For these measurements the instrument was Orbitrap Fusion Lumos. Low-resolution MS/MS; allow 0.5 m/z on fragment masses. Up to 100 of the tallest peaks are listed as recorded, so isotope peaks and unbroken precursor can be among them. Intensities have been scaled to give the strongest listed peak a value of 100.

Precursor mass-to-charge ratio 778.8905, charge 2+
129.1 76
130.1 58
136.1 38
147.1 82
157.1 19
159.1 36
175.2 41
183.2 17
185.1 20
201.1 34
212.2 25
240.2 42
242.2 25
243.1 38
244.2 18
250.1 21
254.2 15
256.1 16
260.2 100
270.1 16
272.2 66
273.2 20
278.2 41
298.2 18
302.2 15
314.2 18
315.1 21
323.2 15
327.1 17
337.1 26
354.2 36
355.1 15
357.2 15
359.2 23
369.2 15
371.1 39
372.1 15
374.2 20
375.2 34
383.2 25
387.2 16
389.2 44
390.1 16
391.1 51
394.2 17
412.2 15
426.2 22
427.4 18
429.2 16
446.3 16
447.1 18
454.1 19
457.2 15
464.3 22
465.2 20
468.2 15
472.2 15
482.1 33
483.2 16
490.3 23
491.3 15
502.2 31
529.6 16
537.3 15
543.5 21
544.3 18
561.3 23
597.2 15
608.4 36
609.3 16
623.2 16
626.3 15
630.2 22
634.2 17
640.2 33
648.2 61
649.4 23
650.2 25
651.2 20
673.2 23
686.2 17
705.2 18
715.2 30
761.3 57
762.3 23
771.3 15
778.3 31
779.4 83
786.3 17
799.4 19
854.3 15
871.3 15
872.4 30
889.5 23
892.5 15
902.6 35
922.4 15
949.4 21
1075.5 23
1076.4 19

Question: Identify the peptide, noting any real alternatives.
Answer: [Dehydrated]-EKNQWQLSADDLK
Match probability: 99%

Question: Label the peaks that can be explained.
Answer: 260.2: y2, 147.1: y1, 129.1: y1-H2O, 648.2: y6, 761.3: y7, 240.2: b2, 354.2: b3, 159.1: Imm-W, 375.2: y3, 482.1: b4, 337.1: b3-NH3, 212.2: a2, 242.2: y2-H2O, 561.3: y5, 762.3: y7 M+1, 889.5: y8, 490.3: y4, 1075.5: y9, 464.3: b4-H2O, 1076.4: y9 M+1, 357.2: y3-H2O, 472.2: y4-H2O, 892.5: b7-NH3